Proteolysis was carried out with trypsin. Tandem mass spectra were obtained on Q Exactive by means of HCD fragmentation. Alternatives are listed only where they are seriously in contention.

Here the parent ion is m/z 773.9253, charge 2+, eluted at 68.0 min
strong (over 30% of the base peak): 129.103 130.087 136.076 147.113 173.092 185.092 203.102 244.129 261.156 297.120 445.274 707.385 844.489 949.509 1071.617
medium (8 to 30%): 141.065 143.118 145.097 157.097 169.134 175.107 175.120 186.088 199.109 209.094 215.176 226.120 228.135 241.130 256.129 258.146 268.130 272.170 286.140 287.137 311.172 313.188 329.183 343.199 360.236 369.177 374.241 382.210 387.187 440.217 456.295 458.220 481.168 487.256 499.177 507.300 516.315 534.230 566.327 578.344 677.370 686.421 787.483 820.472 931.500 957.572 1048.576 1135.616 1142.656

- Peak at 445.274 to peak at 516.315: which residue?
  The difference is 71.041, which corresponds to alanine (A), residue mass 71.037.

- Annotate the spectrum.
  147.113 (y1 +K), 261.156 (y2 +N), 374.241 (y3 +L), 445.274 (y4 +A), 516.315 (y5 +A), 686.421 (y7 +GL), 844.489 (y9 +GT), 957.572 (y10 +I), 1071.617 (y11 +N), 1142.656 (y12 +A), 203.102 (b2 +TT), 129.103 (y1-H2O), 130.087 (y1-NH3), 244.129 (y2-NH3), 185.092 (b2-H2O), 286.140 (b3-H2O), 387.187 (b4-H2O), 458.220 (b5-H2O), 175.107 (a2), 145.097 (internal TA-CO), 173.092 (internal TA), 186.088 (internal AN), 228.135 (internal NI), 287.137 (internal TAN), 313.188 (internal GLAA), 329.183 (internal IGTG), 343.199 (internal TGLA)

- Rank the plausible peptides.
  - TTTTANIGTGLAALNK (secure, 99%)